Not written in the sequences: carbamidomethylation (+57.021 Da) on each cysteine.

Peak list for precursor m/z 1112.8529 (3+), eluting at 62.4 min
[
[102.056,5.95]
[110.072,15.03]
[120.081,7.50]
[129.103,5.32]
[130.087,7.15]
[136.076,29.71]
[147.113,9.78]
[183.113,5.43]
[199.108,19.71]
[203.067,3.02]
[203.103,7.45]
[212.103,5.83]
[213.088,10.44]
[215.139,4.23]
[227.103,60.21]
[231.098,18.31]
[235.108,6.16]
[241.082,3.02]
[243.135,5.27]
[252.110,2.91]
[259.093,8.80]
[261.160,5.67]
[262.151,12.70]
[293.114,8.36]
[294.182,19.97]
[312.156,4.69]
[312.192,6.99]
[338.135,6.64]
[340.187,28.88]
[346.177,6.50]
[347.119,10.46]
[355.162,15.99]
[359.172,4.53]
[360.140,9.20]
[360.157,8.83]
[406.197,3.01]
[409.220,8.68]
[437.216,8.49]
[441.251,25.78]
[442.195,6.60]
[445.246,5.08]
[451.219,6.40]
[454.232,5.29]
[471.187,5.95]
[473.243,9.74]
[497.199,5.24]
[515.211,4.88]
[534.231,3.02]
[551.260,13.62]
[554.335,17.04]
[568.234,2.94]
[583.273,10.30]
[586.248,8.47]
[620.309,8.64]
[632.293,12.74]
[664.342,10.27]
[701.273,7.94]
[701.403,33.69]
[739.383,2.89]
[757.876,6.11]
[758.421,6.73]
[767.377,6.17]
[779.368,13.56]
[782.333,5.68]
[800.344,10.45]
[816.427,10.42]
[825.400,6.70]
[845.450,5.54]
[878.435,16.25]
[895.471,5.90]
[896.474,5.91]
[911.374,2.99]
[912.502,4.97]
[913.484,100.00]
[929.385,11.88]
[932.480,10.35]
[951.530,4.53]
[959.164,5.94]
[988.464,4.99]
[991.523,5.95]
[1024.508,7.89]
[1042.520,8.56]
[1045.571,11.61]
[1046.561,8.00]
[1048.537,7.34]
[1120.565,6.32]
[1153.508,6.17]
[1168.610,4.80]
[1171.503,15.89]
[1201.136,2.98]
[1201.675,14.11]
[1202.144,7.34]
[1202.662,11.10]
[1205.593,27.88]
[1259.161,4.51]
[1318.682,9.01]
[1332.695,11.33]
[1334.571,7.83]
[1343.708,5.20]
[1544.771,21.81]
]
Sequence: GSDSPAADVEIEYVTEEPEIYEPN[+0.9840]FIFFK (very high, 99%)
Modified residues: deamidation on N24; Chemical formula: C154H218N30O53; Error: +2.5 ppm; Matched intensity: 68%; Cleavages seen: 19 of 28; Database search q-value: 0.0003; Source protein: Splicing factor 3B subunit 2 (SF3B2, Q13435); Residues: 359-387; Precursor neutral mass: 3335.537 Da; Order not fixed by the main ion series: G1-S4, P5-A6, I11-E12, V14-E17, P18-E19
Assignments: 913.484 -> y7+, 227.103 -> int EP, 701.403 -> y5+, 136.076 -> imm Y, 340.187 -> int PEI, 1205.593 -> y9+, 441.251 -> y3+, 1544.771 -> y12+, 294.182 -> y2+, 199.108 -> int EP-CO, 231.098 -> int TE, 554.335 -> y4+, 355.162 -> int PAAD, 1171.503 -> b12+, 632.293 -> int PEIYE, 929.385 -> b10+, 347.119 -> b4+, 800.344 -> b9+, 213.088 -> int PN[+0.9840], 816.427 -> y6+, 583.273 -> int PAADVE, 147.113 -> y1+, 473.243 -> int PN[+0.9840]FI, 360.140 -> int TEE, 1318.682 -> y10+, 360.157 -> int PN[+0.9840]F, 259.093 -> int EE, 620.309 -> int PN[+0.9840]FIF, 1042.520 -> y8+, 586.248 -> b7+, 293.114 -> int EY, 701.273 -> b8+, 1024.508 -> y8-H2O+, 1334.571 -> b13+, 120.081 -> imm F, 203.103 -> int TE-CO, 130.087 -> y1-NH3+, 767.377 -> int PN[+0.9840]FIFF, 1153.508 -> b12-H2O+, 102.056 -> imm E, 782.333 -> b9-H2O+, 261.160 -> int FI, 129.103 -> y1-H2O+, 454.232 -> int PAADV, 243.135 -> int EI, 497.199 -> b6-H2O+, 515.211 -> b6+, 215.139 -> int EI-CO, 241.082 -> int EE-H2O, 203.067 -> int SD, 406.197 -> int IEY, 911.374 -> b10-H2O+, 568.234 -> b7-H2O+

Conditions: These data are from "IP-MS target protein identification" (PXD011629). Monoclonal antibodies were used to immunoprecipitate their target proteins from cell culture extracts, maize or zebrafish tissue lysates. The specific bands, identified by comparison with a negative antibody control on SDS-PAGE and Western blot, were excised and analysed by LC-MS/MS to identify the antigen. Sample details: material: SDS-PAGE gel band of immunoprecipitate; treatment: immunoprecipitation with monoclonal antibody; extract: antibody pull-down, in-gel digest. The enzyme used for digestion was trypsin. Fragmentation technique: HCD.